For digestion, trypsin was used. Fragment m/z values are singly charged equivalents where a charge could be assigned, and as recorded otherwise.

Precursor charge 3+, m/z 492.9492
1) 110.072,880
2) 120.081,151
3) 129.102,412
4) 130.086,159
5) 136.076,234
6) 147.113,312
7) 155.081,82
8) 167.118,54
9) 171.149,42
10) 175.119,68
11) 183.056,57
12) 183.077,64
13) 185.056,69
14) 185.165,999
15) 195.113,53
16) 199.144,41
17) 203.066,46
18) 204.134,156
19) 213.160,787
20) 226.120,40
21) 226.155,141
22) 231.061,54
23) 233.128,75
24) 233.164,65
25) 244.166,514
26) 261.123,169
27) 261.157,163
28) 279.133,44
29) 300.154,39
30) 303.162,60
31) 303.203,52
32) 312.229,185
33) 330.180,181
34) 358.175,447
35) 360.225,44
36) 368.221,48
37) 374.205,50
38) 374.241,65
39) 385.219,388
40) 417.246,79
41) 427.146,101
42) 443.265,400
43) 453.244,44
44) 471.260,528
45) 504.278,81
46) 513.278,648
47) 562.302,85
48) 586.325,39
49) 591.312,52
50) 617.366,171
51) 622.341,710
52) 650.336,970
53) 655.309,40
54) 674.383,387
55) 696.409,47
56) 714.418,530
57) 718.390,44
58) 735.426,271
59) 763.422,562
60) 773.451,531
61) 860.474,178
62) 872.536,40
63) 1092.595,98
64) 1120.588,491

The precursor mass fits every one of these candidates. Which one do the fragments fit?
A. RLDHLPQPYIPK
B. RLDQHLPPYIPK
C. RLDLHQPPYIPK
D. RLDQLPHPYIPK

Choice B (RLDQHLPPYIPK).

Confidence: 99%
Labelled peaks:
110.072	immonium H
129.102	y1-H2O
130.086	y1-NH3
136.076	immonium Y
147.113	y1
167.118	int(PP-CO)
195.113	int(PP)
226.155	y2-H2O
233.128	int(PY-CO)
244.166	y2
261.123	int(PY)
358.175	int(PPY)
374.205	int(PYI)
385.219	b3
471.260	int(LPPY)
513.278	b4
617.366	y5
622.341	a5
650.336	b5
714.418	y6
735.426	a6
763.422	b6
860.474	b7
1092.595	a9
1120.588	b9